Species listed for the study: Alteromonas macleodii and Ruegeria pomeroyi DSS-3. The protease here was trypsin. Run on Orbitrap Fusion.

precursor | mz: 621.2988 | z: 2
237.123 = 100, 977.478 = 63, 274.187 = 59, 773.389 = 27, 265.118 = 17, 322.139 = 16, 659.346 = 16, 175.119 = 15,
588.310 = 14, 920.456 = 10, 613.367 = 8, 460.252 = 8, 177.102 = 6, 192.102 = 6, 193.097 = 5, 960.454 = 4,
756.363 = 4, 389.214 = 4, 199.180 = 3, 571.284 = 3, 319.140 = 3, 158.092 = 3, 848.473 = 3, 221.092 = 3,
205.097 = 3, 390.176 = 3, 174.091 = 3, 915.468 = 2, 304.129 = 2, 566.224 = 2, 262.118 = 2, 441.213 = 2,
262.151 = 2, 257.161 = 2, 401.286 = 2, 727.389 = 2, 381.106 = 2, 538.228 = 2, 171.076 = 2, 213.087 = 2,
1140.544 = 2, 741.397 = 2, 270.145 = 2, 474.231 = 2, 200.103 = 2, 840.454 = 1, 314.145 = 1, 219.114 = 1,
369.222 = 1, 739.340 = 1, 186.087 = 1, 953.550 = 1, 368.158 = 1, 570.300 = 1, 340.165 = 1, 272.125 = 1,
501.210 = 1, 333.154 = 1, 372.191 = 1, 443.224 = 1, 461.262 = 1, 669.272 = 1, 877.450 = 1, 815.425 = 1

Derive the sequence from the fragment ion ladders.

The precursor has m/z 621.2988 and charge 2+, which gives a neutral mass of 1240.583 Da.

y series (read from the C-terminus; start 19.018, water plus a proton):
y1 175.119: +156.101 = R
y2 274.187: +99.068 = V
y3 389.214: +115.027 = D
y4 460.252: +71.038 = A
y5 588.310: +128.058 = Q
y6 659.346: +71.036 = A
y7 773.389: +114.043 = N
y8 920.456: +147.067 = F
y9 977.478: +57.022 = G
y10 1140.544: +163.066 = Y
Between the last y ion and the whole peptide (MH+): 101.05 = T

From the N-terminus, the b series, with one proton (1.007) as its origin:
b2 265.118: +264.111 = possibly T + Y
b3 322.139: +57.021 = G

The peptide TYGFNAQADVR is the match, with a theoretical mass of 1240.584 Da.

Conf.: 99%
Identified fragments:
175.12: y1+
274.19: y2+
389.21: y3+
460.25: y4+
588.31: y5+
659.35: y6+
773.39: y7+
920.46: y8+
977.48: y9+
1140.54: y10+
265.12: b2+
322.14: b3+
158.09: y1-NH3+
257.16: y2-NH3+
372.19: y3-NH3+
443.22: y4-NH3+
570.30: y5-H2O+
571.28: y5-NH3+
756.36: y7-NH3+
960.45: y9-NH3+
304.13: b3-H2O+
566.22: b5-NH3+
237.12: a2+
177.10: GF-CO internal
186.09: NA internal
193.10: YG-CO internal
200.10: AQ internal
205.10: GF internal
221.09: YG internal
262.12: FN internal
314.15: NAQ internal
319.14: GFN internal
333.15: FNA internal
368.16: YGF internal
390.18: GFNA internal